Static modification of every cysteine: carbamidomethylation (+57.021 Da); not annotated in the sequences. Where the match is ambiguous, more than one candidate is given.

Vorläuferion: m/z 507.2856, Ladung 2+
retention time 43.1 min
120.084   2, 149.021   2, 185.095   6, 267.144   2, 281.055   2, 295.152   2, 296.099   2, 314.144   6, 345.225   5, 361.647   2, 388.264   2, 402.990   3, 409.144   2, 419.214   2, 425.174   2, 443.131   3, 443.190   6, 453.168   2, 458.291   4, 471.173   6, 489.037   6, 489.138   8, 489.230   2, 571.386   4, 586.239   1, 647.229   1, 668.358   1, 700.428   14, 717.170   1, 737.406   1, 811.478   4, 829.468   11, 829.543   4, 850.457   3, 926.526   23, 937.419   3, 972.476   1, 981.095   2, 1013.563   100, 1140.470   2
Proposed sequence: SPEELLAVR
Reliability: 99%
Chemical formula: C44H76N12O15
Theoretical neutral mass: 1012.5553 Da
Matched intensity: 27%
Bonds covered: 5 of 8
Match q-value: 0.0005
Labelled peaks:
185.095 b_2
345.225 y_3
425.174 b_4-18
571.386 y_5
700.428 y_6
811.478 y_7-18
829.468 y_7
926.526 y_8

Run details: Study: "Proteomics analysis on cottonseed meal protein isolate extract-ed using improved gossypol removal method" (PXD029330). Organism(s): Gossypium hirsutum. Digestion of the proteins employed trypsin. The mass spectrometer used for acquisition was TripleTOF 6600.